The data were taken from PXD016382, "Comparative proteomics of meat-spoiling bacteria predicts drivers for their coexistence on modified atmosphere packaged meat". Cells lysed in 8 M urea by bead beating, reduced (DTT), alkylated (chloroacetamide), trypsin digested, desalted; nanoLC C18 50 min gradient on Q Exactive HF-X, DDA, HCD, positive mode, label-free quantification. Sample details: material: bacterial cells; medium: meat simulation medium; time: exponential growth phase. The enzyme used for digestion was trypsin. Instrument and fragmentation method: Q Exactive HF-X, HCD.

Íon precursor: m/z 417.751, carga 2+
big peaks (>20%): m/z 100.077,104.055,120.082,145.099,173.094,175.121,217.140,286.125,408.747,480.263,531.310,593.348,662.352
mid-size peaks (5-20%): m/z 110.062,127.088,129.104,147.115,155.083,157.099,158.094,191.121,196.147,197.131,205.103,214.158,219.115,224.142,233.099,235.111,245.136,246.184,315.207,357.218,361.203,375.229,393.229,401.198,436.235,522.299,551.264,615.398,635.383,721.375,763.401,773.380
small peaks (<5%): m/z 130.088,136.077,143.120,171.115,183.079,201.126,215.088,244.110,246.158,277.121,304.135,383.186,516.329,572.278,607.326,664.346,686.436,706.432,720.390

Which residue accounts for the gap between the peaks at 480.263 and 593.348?
Difference 113.085, in line with leucine or isoleucine (L/I) (residue mass 113.084).

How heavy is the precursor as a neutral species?
Mass (neutral) 833.487 Da, computed as (m/z − 1.00728) × 2.

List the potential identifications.
  QLISFAR: fairly confident
  QLLSFAR: doubtful
The I/L forms fit the peaks equally well.

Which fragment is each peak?
120.082 imm. F
158.094 y1-NH3
175.121 y1
214.158 a2
224.142 b2-H2O
246.158 y2
393.229 y3
408.747 precursor-H2O++
480.263 y4
593.348 y5
706.432 y6
Probable co-eluting peptide: ATMLGWR [z=2] - b2 173.094, b3 304.135, y2 361.203, y4 531.310, y5 662.352, y6 763.401